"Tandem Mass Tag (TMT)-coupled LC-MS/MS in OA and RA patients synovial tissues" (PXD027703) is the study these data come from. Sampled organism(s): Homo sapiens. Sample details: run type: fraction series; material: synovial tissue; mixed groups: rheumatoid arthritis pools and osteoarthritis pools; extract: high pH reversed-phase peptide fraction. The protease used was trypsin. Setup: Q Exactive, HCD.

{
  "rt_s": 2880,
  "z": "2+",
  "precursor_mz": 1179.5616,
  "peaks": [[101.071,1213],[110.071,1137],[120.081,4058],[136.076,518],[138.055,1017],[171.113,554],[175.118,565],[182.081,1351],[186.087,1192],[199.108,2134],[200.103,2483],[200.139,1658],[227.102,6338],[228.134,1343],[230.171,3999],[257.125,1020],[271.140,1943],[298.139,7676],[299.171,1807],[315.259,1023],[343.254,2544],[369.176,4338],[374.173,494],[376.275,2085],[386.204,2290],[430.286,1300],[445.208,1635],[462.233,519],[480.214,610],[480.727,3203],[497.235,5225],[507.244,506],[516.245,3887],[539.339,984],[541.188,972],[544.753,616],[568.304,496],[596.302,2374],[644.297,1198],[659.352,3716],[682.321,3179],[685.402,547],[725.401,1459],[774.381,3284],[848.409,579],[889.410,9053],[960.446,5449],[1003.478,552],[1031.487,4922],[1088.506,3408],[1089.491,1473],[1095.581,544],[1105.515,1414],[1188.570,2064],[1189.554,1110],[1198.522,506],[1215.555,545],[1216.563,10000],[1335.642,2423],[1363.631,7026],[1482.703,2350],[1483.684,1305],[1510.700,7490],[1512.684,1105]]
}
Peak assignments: 182.08: y1 +Y | 848.41: y8 | 343.25: b1 +(tmt)-L | 430.29: b2 +S | 659.35: b5 +GGD | 774.38: b6 +D | 889.41: b7 +D | 960.45: b8 +A | 1031.49: b9 +A | 1088.51: b10 +G | 1216.56: b11 +Q | 1363.63: b12 +F | 1510.70: b13 +F | 462.23: y4-H2O | 315.26: a1 | 1188.57: a11 | 1335.64: a12 | 1482.70: a13 | 171.11: int(VA) | 186.09: int(GQ) | 199.11: int(PE-CO) | 200.10: int(AQ) | 200.14: int(QV-CO) | 227.10: int(PE) | 228.13: int(QV) | 257.13: int(AGQ) | 271.14: int(AAQ) | 298.14: int(PEA) | 299.17: int(AQV) | 369.18: int(PEAA) | 374.17: int(FPE) | 445.21: int(FPEA) | 497.24: int(PEAAQ) | 596.30: int(PEAAQV) | 101.07: immonium Q | 120.08: immonium F | 136.08: immonium Y | 230.17: intact tag
Putative IDs:
  (tmt)-LSGGDDDAAGQFFPEAAQVAY, probability 99%
Modifications: a TMT 6/10/11-plex tag on the N-terminus
Elemental formula: C102[13C]4H153N24[15N]O36
Error: +3.0 ppm
Bonds covered: 12 of 20
Measured neutral mass: 2357.109 Da
Cleavage: one end was not made by the enzyme
Order taken from the database: G3-D5, P14-A20